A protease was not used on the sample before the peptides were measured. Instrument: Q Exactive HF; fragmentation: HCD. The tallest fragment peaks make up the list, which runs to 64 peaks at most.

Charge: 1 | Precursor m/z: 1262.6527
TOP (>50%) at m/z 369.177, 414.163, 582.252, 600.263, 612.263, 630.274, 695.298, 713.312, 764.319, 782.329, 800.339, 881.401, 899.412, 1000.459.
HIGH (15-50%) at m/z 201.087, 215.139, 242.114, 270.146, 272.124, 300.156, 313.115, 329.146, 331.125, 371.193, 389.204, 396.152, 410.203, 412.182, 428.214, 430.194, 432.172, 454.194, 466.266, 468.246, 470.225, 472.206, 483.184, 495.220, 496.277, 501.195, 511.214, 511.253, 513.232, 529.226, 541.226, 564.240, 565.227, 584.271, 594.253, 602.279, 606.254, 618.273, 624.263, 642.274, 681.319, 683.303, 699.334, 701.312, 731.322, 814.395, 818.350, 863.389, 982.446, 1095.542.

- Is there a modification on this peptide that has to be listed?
  Modifications to report: none.

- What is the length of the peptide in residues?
  A total of 13 residues.

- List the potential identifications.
  #1 AEVGDGTTSVTLL	near certain

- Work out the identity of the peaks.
  b2 at 201.087; b3 at 300.156; b5 at 472.206; b6 at 529.226; b7 at 630.274; b8 at 731.322; b9 at 818.350; b6-H2O at 511.214; b7-H2O at 612.263; b8-H2O at 713.312; b9-H2O at 800.339; b10-H2O at 899.412; b11-H2O at 1000.459; a7 at 602.279; internal VGD at 272.124; internal VGDG at 329.146; internal GDGT at 331.125; internal TTSV at 389.204